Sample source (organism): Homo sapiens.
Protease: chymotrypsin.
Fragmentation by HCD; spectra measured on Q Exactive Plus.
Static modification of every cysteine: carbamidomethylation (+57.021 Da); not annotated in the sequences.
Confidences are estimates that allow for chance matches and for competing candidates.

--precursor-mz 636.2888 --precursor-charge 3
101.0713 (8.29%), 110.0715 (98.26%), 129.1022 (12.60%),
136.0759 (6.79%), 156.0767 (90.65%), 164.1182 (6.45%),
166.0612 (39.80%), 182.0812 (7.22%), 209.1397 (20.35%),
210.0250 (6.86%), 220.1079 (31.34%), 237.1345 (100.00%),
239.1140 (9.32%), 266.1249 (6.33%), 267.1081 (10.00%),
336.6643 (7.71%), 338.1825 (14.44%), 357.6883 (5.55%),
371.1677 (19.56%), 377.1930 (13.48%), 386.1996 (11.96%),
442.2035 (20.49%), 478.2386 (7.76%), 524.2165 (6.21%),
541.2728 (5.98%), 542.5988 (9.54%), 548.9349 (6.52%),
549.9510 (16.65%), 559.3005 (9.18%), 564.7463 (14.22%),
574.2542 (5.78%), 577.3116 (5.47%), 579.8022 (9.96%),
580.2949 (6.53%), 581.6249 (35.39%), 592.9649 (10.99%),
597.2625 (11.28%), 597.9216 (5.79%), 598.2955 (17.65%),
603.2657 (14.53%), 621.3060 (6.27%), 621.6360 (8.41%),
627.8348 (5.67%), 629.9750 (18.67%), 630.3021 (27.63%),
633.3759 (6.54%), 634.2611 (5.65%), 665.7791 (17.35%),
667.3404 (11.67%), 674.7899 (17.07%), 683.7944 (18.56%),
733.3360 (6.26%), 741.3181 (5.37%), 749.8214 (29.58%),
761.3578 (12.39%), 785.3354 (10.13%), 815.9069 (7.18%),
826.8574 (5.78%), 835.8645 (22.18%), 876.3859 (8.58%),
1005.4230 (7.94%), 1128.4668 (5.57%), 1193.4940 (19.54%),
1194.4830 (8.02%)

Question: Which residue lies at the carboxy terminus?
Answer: H (histidine).

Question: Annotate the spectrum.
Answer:
- b2, 237.13
- immonium H, 110.07
- y1, 156.08
- y14^2, 749.82
- y16^2, 835.86
- y4, 442.20
- a2, 209.14
- y3, 371.17
- y11, 1193.49
- b13^2, 683.79
- y6, 598.30
- y12^2, 665.78
- b13-H2O^2, 674.79
- y17^3, 603.27
- b3, 338.18
- b11-H2O^2, 564.75
- b8-H2O^2, 377.19
- y7, 761.36
- b8^2, 386.20
- y15^2, 785.34
- y2-NH3, 267.11
- internal HT, 239.11
- b6-H2O, 559.30
- y8, 876.39
- immonium Q, 101.07
- y9, 1005.42
- immonium Y, 136.08
- y2-H2O, 266.12
- b14^2, 733.34
- y5, 541.27
- y16-H2O^2, 826.86
- b7^2, 357.69
- b6, 577.31
- y14-NH3^2, 741.32

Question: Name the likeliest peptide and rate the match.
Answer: VHTAPAHGMEDYGVASQH (near certain, 99%)